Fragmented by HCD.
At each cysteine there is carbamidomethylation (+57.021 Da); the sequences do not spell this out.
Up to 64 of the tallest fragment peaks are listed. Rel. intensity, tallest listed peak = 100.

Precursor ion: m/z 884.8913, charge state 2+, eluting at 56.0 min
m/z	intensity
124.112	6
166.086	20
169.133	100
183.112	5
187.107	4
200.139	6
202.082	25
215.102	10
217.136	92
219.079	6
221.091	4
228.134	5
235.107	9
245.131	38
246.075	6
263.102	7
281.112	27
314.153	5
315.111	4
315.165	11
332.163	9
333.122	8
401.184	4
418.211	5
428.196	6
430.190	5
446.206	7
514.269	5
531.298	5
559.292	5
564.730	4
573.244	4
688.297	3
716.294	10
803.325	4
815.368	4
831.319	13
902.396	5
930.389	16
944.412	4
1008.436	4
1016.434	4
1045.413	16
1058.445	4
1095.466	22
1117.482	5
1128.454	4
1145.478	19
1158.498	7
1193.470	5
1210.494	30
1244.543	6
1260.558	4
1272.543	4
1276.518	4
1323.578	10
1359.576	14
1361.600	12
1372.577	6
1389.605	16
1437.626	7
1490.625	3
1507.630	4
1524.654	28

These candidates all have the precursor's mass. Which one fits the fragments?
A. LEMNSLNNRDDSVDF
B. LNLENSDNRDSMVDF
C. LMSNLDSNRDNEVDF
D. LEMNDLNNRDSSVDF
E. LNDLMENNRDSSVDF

C

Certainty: 99%
Assigned peaks:
166.09 → y1
187.11 → internal VD-CO
200.14 → internal NL-CO
202.08 → internal SN
215.10 → internal VD
217.14 → a2
219.08 → internal MS
228.13 → internal NL
245.13 → b2
263.10 → y2-H2O
281.11 → y2
314.15 → b3-H2O
315.11 → internal MSN-H2O
315.17 → internal SNL
332.16 → b3
333.12 → internal MSN
418.21 → a4
428.20 → b4-H2O
430.19 → internal SNLD
446.21 → b4
531.30 → a5
559.29 → b5
1008.44 → y8
1095.47 → y9
1193.47 → y10-NH3
1210.49 → y10
1260.56 → b11
1323.58 → y11
1361.60 → a12
1372.58 → b12-NH3
1389.61 → b12
1437.63 → y12
1507.63 → y13-NH3
1524.65 → y13